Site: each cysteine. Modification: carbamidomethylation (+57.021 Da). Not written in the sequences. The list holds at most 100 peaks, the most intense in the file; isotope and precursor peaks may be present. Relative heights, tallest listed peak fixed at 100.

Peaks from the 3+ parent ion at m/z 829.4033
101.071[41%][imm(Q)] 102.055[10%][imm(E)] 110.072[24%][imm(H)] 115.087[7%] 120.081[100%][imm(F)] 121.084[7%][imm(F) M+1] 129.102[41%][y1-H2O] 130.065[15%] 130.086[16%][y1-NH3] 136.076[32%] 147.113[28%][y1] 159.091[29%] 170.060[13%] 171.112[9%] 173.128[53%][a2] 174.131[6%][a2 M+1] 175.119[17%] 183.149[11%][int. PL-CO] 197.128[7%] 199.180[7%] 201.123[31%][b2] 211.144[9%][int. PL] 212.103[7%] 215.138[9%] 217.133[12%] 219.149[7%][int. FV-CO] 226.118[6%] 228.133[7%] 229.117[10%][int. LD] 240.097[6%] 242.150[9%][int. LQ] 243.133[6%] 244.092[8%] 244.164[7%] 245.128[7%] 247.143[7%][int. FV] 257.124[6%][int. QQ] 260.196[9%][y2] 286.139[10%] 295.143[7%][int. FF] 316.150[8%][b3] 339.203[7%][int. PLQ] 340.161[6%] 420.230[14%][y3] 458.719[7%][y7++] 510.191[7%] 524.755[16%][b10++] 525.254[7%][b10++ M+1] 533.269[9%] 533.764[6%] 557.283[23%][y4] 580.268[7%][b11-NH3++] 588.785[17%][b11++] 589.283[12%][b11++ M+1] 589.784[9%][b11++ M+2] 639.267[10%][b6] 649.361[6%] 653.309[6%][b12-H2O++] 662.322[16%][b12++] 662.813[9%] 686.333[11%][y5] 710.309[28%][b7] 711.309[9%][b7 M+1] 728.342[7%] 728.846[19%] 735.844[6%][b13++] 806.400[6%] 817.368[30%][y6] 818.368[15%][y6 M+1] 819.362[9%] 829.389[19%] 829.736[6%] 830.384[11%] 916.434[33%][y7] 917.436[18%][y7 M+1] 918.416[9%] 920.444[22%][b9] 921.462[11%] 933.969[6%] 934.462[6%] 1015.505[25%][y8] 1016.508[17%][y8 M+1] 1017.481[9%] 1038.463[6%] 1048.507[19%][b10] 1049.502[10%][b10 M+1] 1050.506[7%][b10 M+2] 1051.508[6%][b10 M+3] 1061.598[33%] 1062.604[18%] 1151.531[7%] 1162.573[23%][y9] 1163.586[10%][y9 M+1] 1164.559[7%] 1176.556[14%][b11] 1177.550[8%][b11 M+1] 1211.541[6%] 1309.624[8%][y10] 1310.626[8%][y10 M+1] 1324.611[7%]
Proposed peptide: SLDADHAPLQQFFVVMEHCLK selected as M+1
Conf.: high, 90%
Chemical formula: C111H169N29O32S2
Protein match: RUN and FYVE domain-containing protein 1 (RUFY1, Q96T51)

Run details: The analysed material came from Homo sapiens. Recorded for this sample: strain: primary erythroid progenitor (CFU-E) cells; material: whole cell lysate; clinical group: healthy donor; treatment: unstimulated, growth factor deprived; method: label-free LC-MS/MS, Q Exactive. Proteolysis was carried out with trypsin. Fragment ions were generated by HCD.